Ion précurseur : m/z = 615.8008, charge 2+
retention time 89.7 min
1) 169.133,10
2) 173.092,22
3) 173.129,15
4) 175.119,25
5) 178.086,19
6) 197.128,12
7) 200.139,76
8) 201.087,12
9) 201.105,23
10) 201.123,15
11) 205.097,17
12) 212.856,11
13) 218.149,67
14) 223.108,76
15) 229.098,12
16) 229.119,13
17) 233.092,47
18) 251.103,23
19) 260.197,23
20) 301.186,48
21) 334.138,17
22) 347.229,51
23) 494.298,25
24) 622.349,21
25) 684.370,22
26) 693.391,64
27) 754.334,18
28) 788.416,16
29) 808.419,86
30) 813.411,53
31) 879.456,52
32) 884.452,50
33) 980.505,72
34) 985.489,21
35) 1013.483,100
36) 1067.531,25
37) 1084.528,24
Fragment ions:
m/z 260.197: y2
m/z 347.229: y3
m/z 494.298: y4
m/z 622.349: y5
m/z 693.391: y6
m/z 808.419: y7
m/z 879.456: y8
m/z 980.505: y9
m/z 1067.531: y10
m/z 251.103: b2
m/z 233.092: b2-H2O
m/z 334.138: b3-H2O
m/z 223.108: a2
m/z 173.092: internal-TA
m/z 173.129: internal-SI-CO
m/z 201.123: internal-SI
Best hit: YSTADAQFSIK [near certain, 99%]
Modified residues: none
Formula: C55H83N13O19
Calculated monoisotopic mass: 1229.5928 Da
Explained intensity: 49%
Backbone bonds with an ion: 9 of 10
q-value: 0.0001
Protein match: Probable enoyl-CoA hydratase/isomerase (PA1821, Q9I2S4)
Residues: 133-143
Observed mass: 1229.587 Da
Residues whose order the peaks leave open: I10-K11
Looks chimeric with: RVEAEVEAEAK (2+), giving y2 218.149, b6 684.370, b7 813.411, b8 884.452, b9 1013.483, b10 1084.528

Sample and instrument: The sample under study is from Pseudomonas aeruginosa PAO1. Experimental condition: material: cells; medium: M9 minimal medium; time: 16 h (mid-log phase). Enzyme: trypsin. The peptides were measured on Q Exactive.